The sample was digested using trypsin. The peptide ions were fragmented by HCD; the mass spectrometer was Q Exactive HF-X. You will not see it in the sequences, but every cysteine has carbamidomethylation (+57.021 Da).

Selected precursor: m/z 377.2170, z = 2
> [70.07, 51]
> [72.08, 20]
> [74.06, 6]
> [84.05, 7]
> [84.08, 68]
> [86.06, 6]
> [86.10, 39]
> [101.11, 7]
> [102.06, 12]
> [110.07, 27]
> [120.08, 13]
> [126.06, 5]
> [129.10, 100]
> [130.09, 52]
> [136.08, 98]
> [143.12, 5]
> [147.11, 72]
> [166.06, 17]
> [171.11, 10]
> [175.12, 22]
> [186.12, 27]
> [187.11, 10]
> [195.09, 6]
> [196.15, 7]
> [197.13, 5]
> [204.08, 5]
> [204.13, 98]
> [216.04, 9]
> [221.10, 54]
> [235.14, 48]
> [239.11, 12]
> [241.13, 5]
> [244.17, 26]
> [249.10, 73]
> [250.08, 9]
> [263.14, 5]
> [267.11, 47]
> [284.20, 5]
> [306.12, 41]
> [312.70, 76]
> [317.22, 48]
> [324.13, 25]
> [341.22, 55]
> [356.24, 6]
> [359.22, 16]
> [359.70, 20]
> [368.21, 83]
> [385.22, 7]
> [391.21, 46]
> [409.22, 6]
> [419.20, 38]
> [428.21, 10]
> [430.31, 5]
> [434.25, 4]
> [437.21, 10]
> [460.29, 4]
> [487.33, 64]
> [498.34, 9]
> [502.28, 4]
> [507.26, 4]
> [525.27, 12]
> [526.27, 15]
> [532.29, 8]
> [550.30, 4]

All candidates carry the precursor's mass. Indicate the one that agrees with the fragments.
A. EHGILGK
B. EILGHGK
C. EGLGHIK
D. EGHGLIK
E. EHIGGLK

Candidate A, EHGILGK.

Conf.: confident, 99%
Peak assignments:
imm E-H2O	84.05
imm K-NH3	84.08
imm L/I	86.10
imm K	101.11
a1+	102.06
imm H	110.07
y1-H2O+	129.10
y1-NH3+	130.09
int(GI-CO)	143.12
y1+	147.11
int(GI)	171.11
y2-H2O+	186.12
y2-NH3+	187.11
int(HG)	195.09
y2+	204.13
a2+	239.11
y5++	244.17
b2-H2O+	249.10
b2+	267.11
int(GIL)	284.20
b3-H2O+	306.12
y6++	312.70
y3+	317.22
b3+	324.13
int(GILG)	341.22
precursor-H2O++	368.21
a4+	409.22
b4-H2O+	419.20
y4+	430.31
b4+	437.21
y5+	487.33
b5-H2O+	532.29
b5+	550.30